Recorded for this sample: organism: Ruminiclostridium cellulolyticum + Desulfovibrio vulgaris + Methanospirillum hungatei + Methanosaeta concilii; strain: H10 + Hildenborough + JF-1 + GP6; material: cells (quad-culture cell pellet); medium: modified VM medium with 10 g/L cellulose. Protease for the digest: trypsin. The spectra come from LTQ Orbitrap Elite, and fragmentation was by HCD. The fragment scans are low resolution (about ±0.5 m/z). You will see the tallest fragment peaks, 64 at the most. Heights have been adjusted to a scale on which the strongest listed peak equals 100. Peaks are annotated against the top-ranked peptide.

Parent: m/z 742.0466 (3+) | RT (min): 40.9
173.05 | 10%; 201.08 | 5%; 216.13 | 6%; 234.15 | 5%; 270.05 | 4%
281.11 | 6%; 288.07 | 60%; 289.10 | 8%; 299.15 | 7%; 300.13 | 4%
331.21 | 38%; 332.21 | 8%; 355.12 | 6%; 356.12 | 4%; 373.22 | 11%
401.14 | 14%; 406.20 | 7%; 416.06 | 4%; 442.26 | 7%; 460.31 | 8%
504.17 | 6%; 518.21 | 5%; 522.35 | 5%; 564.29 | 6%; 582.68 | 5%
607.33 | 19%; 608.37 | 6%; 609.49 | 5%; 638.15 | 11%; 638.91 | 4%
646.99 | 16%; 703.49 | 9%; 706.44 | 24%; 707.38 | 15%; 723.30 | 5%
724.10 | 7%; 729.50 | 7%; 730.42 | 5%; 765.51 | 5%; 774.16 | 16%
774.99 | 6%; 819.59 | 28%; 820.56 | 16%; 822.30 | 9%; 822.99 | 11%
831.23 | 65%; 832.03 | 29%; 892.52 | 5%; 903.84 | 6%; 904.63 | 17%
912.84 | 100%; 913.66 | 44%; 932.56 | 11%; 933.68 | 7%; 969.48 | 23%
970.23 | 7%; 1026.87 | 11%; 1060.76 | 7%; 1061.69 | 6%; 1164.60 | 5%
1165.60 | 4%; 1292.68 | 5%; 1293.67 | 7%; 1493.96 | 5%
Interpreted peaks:
| m/z | ion |
|---|---|
| 234.15 | y(2) |
| 331.21 | y(3) |
| 460.31 | y(4) |
| 607.33 | y(5) |
| 706.44 | y(6) |
| 819.59 | y(7) |
| 932.56 | y(8) |
| 1060.76 | y(9) |
| 774.16 | y(13)^2+ |
| 831.23 | y(14)^2+ |
| 912.84 | y(15)^2+ |
| 969.48 | y(16)^2+ |
| 1026.87 | y(17)^2+ |
| 173.05 | b(2) |
| 288.07 | b(3) |
| 401.14 | b(4) |
| 564.29 | b(5) |
| 1164.60 | b(10) |
| 1292.68 | b(11) |
| 646.99 | b(11)^2+ |
| 703.49 | b(12)^2+ |
| 216.13 | y(2)-H2O |
| 442.26 | y(4)-H2O |
| 270.05 | b(3)-H2O |
| 373.22 | a(4) |
| 638.15 | b(11)-H2O^2+ or b(11)-NH3^2+ |
| 822.30 | y(14)-H2O^2+ or y(14)-NH3^2+ |
| 608.37 | y(5) iso1 |
| 820.56 | y(7) iso1 |
| 933.68 | y(8) iso1 |
| 1061.69 | y(9) iso1 |
| 1165.60 | b(10) iso1 |
Interpretation: DGDLYNTRTQQIIVFEPSK
Reliability: confident
Chemical formula: C98H154N26O33; Precursor mass error: +0.4 ppm; Share of listed intensity explained: 68%; Bond coverage: 13 of 18; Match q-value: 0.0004; Protein's organism: Ruminiclostridium cellulolyticum; Neutral mass: 2223.118 Da